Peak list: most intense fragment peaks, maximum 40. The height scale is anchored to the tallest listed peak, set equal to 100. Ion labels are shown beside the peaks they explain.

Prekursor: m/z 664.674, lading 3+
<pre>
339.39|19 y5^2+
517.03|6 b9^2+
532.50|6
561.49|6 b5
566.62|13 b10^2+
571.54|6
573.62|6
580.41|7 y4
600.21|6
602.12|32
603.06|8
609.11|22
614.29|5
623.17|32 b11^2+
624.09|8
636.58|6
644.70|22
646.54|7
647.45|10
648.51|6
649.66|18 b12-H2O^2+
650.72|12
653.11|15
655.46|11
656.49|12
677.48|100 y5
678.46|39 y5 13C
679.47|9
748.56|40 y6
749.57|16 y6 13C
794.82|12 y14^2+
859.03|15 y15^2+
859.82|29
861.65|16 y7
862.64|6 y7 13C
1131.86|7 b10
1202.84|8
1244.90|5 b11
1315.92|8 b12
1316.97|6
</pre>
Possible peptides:
#1 FQEGVDKLDVLAPFEER (prob. 99%)
PTMs: none
Monoisotopic mass: 1991.0000 Da
Intensity explained: 59%
Backbone bonds with an ion: 8 of 16
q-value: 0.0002
Precursor neutral mass: 1991.000 Da

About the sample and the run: Material from Selaginella moellendorffii was analysed. Experimental condition: run type: fraction series; material: green tissue; extract: native protein extract, size exclusion chromatography; fraction: SEC fraction 06. Digestion: trypsin. Acquired on Orbitrap Fusion Lumos. Low-resolution MS/MS; allow 0.5 m/z on fragment masses.